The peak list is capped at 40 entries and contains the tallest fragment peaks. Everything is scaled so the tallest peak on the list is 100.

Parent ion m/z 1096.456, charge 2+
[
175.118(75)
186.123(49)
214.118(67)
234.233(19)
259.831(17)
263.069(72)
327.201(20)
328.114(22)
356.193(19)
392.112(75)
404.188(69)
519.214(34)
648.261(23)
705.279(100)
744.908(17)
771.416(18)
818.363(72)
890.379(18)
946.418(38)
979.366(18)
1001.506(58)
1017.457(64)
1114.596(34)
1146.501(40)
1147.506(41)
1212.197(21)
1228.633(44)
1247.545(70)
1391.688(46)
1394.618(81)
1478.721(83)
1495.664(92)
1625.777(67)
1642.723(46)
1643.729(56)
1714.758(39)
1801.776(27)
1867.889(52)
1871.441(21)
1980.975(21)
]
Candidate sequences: {"M(ox)DESAFTFTEAQLGEDNDR": "very strong"}
Mods: oxidation on M1; Formula: C90H134N24O38S; Matched intensity: 58%; Bond coverage: 15 of 18; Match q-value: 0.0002; Neutral mass: 2190.897 Da; Termini: one end was not made by the enzyme
Assignments: 175.118 (y(1)+), 404.188 (y(3)+), 519.214 (y(4)+), 648.261 (y(5)+), 705.279 (y(6)+), 818.363 (y(7)+), 946.418 (y(8)+), 1017.457 (y(9)+), 1146.501 (y(10)+), 1247.545 (y(11)+), 1394.618 (y(12)+), 1495.664 (y(13)+), 1642.723 (y(14)+), 263.069 (b(2)+), 392.112 (b(3)+), 328.114 (b(3)-CH4SO+), 1147.506 (y(10)+ isotope), 1643.729 (y(14)+ isotope)

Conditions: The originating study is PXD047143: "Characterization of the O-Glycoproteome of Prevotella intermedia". The sample analysed here came from Prevotella intermedia ATCC 25611 = DSM 20706. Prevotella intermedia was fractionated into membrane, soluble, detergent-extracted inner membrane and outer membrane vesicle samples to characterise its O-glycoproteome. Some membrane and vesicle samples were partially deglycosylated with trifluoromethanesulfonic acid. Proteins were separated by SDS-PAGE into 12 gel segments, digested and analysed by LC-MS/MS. Sample conditions: strain: ATCC 25611. Proteins were proteolysed with trypsin. Instrument = Orbitrap Fusion Lumos.